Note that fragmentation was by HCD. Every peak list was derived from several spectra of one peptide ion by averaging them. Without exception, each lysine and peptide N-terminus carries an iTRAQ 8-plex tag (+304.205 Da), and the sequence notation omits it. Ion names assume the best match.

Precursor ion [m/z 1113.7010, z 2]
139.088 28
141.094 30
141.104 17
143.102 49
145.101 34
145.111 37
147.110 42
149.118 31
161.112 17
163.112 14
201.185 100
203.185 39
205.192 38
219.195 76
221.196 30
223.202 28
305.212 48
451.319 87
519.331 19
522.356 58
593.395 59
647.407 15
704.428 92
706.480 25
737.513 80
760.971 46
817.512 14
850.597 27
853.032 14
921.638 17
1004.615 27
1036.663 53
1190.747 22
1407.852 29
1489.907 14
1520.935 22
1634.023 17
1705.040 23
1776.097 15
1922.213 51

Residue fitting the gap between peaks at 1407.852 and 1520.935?
Between the peaks lies a gap of 113.083, matching leucine or isoleucine (L/I), for which the residue mass is 113.084.

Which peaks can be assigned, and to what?
704.43 [b8^2] | 451.32 [y1] | 737.51 [b1] | 593.40 [y3] | 522.36 [y2] | 1036.66 [b4] | 305.21 [intact tag] | 760.97 [b9^2] | 1407.85 [b8] | 850.60 [b2] | 706.48 [y4] | 1705.04 [b11] | 1520.94 [b9] | 1190.75 [y9] | 921.64 [b3] | 1634.02 [b10] | 1776.10 [b12] | 647.41 [b7^2] | 817.51 [b10^2] | 853.03 [b11^2] | 1489.91 [y12]

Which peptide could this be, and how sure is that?
KLADSGLNIIAAK (almost certain, 99%)

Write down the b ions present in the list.
b1, b2, b3, b4, b7, b8, b9, b10, b11 and b12.

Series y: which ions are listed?
y1, y2, y3, y4, y9 and y12.

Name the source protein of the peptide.
Succinate--CoA ligase [ADP-forming] subunit beta (sucC, P0A836), residues 360 to 372.

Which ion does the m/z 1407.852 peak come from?
m/z 1407.852 is b8: the first 8 residues (KLADSGLN), charge 1+.